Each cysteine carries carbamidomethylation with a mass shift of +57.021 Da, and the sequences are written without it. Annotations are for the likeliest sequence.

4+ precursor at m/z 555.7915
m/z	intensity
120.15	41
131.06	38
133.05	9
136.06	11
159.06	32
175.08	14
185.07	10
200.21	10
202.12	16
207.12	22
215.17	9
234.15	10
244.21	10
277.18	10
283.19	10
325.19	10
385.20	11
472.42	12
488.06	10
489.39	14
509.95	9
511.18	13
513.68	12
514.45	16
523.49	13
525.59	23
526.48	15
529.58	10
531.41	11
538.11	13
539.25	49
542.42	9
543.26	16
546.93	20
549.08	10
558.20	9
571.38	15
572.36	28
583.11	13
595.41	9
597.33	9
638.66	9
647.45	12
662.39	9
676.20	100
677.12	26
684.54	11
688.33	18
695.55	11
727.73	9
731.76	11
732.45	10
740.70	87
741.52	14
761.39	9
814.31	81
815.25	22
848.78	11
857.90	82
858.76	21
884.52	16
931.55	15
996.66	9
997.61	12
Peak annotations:
| m/z | ion |
|---|---|
| 175.08 | y1+ |
| 385.20 | y3+ |
| 525.59 | y9++ |
| 583.11 | y10++ |
| 647.45 | y11++ |
| 676.20 | y12++ |
| 740.70 | y13++ |
| 814.31 | y14++ |
| 543.26 | y14+++ |
| 857.90 | y15++ |
| 688.33 | y18+++ |
| 159.06 | b2+ |
| 131.06 | a2+ |
| 120.15 | imm F |
Likeliest peptide: SASNFSFEGEDIRGPIKPLR, probability 99%
Modified residues: none; Elemental formula: C98H154N28O31; Cleavages seen: 10 of 19; Protein: Chaperonin GroS protein (TGME49_273960, S8EZ13); Location: 155-174; Order not fixed by the main ion series: S1-A2, S3-F5, I12-K17, P18-L19

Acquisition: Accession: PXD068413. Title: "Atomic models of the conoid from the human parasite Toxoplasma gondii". Sample species: Toxoplasma gondii. Cryo-EM structures of the Toxoplasma gondii conoid complexes were determined and conoid proteins identified. Proteomics of isolated conoid preparations (gel-separated, pooled sections) supported protein identification; a single run is deposited. The digestion used trypsin. The instrument in this experiment was Orbitrap Eclipse. Expect fragment mass errors of up to 0.5 m/z.